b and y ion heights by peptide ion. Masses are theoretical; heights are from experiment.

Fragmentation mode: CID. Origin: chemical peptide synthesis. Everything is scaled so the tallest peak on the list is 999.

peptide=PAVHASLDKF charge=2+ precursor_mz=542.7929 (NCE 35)
166.086	26	y1
169.097	96	b2
268.166	103	b3
282.150	16	b6++
294.181	186	y2
305.166	1	y5++
396.206	77	b8++
405.224	206	b4
409.208	165	y3
409.214	165	y7++
458.748	227	y8++
460.253	999	b9++
476.262	228	b5
494.267	122	y9++
522.292	45	y4
563.294	101	b6
609.324	207	y5
676.378	183	b7
680.361	342	y6
791.405	884	b8
817.420	420	y7
916.489	186	y8
919.500	96	b9
987.526	49	y9

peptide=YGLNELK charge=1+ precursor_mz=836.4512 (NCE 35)
260.197	76	y2
334.176	80	b3
389.239	185	y3
448.219	192	b4
503.282	431	y4
577.262	999	b5
616.366	347	y5
673.388	827	y6
690.346	954	b6

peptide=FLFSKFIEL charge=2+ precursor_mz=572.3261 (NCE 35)
261.145	308	y2
261.160	308	b2
374.229	13	y3
408.228	57	b3
442.250	39	y7++
442.257	39	b7++
495.260	28	b4
498.792	6	y8++
506.779	170	b8++
521.297	24	y4
623.355	35	b5
649.392	43	y5
736.424	143	y6
770.424	31	b6
883.492	999	y7
883.508	999	b7
996.576	15	y8
1012.550	205	b8

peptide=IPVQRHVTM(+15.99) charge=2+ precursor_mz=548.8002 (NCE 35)
166.053	18	y1
211.144	28	b2
252.118	1	y4++
267.101	107	y2
297.690	1	b5++
310.213	20	b3
330.168	1	y5++
366.169	28	y3
366.219	28	b6++
394.198	18	y6++
415.753	54	b7++
438.271	16	b4
443.732	77	y7++
466.277	119	b8++
492.258	999	y8++
503.228	32	y4
594.372	32	b5
659.329	66	y5
731.431	51	b6
787.388	111	y6
830.500	136	b7
886.456	103	y7
931.547	19	b8
983.509	27	y8